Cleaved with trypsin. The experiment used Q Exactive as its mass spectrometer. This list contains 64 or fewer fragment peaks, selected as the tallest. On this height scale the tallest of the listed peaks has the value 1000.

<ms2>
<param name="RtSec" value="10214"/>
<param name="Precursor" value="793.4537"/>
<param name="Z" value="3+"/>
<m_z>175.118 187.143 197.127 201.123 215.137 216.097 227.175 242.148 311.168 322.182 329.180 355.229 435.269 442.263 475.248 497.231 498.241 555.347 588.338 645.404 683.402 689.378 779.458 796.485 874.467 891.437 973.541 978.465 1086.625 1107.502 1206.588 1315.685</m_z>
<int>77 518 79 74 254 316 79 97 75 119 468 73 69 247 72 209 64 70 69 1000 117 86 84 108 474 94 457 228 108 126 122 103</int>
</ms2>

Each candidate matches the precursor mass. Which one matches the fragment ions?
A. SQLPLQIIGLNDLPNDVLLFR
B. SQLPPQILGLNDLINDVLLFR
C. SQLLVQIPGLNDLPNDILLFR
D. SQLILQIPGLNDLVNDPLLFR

D.

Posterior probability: 99%
Annotated peaks: 175.118 -> y1, 322.182 -> y2, 435.269 -> y3, 645.404 -> y5, 874.467 -> y7, 973.541 -> y8, 1086.625 -> y9, 1315.685 -> y11, 216.097 -> b2, 329.180 -> b3, 442.263 -> b4, 555.347 -> b5, 683.402 -> b6, 796.485 -> b7, 311.168 -> b3-H2O, 779.458 -> b7-NH3, 227.175 -> int(LI), 242.148 -> int(QL), 355.229 -> int(QLI), 497.231 -> int(PGLND)